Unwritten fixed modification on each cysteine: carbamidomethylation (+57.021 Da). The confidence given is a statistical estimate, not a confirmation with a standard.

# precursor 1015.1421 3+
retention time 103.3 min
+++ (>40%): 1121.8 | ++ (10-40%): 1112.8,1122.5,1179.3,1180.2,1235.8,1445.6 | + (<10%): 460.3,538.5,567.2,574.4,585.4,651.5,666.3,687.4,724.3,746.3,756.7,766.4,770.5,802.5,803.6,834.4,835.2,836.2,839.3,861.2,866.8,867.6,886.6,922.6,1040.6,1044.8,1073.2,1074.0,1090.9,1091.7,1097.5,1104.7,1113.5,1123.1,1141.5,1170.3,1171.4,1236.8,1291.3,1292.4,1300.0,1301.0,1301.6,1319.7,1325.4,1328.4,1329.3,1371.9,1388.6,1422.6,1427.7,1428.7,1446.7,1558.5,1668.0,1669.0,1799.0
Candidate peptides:
- LSTSGQIDPGFGTDGVYNHTETGNTVYGR - 99%
Modifications: none | Formula: C130H195N37O48 | Calculated mass: 3042.3955 Da | Mass error: +2.9 ppm | Share of listed intensity explained: 53% | Measured neutral mass: 3042.404 Da | Order not fixed by the main ion series: L1-T3, F11-D14, G15-E21, T22-R29
Assignments: 867.6 y8 | 1668.0 y15 | 834.4 y15^2+ | 1044.8 y19^2+ | 1073.2 y20^2+ | 1121.8 y21^2+ | 1179.3 y22^2+ | 1235.8 y23^2+ | 866.8 y24^3+ | 1328.4 y25^2+ | 1371.9 y26^2+ | 802.5 b8 | 1112.8 y21-H2O^2+ | 803.6 b8 M+1 | 1669.0 y15 M+1

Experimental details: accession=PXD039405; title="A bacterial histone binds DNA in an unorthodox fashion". The protein sample was treated with trypsin for digestion. MS/MS fragmentation: CID. Expect fragment mass errors of up to 0.5 m/z.